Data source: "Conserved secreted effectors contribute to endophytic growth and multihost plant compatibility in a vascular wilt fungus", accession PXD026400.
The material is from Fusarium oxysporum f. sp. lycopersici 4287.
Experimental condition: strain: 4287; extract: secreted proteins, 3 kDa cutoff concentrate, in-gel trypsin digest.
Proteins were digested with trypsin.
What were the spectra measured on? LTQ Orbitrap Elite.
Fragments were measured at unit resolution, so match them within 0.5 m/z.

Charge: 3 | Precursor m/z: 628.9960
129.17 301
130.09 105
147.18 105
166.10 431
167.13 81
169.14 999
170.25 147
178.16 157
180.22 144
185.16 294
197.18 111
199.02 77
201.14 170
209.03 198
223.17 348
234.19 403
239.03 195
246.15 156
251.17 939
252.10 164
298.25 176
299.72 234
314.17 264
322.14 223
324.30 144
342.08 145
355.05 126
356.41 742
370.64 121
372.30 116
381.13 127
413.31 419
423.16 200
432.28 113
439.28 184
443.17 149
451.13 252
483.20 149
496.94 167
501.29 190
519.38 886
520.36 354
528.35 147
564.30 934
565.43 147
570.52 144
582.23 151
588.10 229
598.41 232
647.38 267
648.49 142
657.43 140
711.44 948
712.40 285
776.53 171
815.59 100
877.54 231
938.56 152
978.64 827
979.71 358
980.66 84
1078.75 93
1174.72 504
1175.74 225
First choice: LHAEIM[Oxidation]PVTTEKPTSSK
Probability: 99%
Other candidates: none
Calculated mass: 1883.9663 Da
Share of listed intensity explained: 58%
Backbone bonds with an ion: 11 of 16
Protein's organism: Fusarium oxysporum
Observed mass: 1883.966 Da
Peak assignments:
- 129.17: y1-H2O
- 147.18: y1
- 223.17: a2
- 234.19: y2
- 251.17: b2
- 322.14: b3
- 324.30: y6++
- 356.41: b6++
- 439.28: y8++
- 501.29: y5-H2O
- 519.38: y5
- 520.36: y5 M+1
- 564.30: b5
- 565.43: b5 M+1
- 588.10: y11++
- 647.38: y6
- 648.49: y6 M+1
- 711.44: b6
- 712.40: b6 M+1
- 776.53: y7
- 877.54: y8
- 978.64: y9
- 979.71: y9 M+1
- 1174.72: y11
- 1175.74: y11 M+1